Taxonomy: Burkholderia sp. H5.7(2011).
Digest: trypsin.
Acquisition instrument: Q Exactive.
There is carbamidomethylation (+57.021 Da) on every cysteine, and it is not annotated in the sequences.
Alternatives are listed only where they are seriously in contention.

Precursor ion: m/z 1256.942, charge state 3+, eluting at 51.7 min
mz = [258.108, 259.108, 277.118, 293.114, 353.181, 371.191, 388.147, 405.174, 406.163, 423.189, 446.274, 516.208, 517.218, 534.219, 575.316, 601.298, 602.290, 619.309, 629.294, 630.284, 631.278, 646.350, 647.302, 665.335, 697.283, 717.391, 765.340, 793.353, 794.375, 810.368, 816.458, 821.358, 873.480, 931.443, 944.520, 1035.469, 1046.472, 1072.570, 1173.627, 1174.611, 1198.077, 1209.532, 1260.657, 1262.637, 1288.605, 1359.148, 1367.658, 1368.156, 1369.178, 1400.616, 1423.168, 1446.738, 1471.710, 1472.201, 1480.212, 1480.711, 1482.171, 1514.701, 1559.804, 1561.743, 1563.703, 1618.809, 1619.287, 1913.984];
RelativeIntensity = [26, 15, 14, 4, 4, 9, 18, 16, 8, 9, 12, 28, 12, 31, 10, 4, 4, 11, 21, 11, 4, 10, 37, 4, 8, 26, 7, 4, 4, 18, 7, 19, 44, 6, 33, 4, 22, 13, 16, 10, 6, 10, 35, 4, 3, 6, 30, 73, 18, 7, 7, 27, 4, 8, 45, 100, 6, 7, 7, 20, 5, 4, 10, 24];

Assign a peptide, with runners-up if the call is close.
#1 EFEQIYPQPGWVEHDPQEIWSTQAGVAAEAVTR [0.99]

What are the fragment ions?
1480.71: y27²⁺+i; 1368.16: y25²⁺+i; 1480.21: y27²⁺; 873.48: y9; 647.30: b5; 1260.66: y13; 944.52: y10; 534.22: b4; 1367.66: y25²⁺; 516.21: b4-H2O; 1446.74: y14; 258.11: int. EQ; 717.39: y7; 1913.98: y18; 629.29: b5-H2O; 1561.74: y28²⁺; 388.15: b3-H2O; 810.37: b6; 405.17: int. FEQ; 1173.63: y12; 259.11: b2-H2O; 277.12: b2; 1072.57: y11; 446.27: y4; 630.28: b5-NH3; 619.31: a5; 646.35: y6; 575.32: y5; 371.19: int. EQI; 406.16: b3; 1472.20: y27-NH3²⁺+i; 1559.80: y15; 1423.17: y26-NH3²⁺; 816.46: y8; 1359.15: y25-NH3²⁺; 1471.71: y27-NH3²⁺; 793.35: b6-NH3; 353.18: int. EQI-H2O; 1035.47: b8

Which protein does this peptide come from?
Glycerol kinase (glpK, A0A0J5XDW6, Burkholderia cepacia), residues 34 to 66; number of other genes with the same peptide: 1.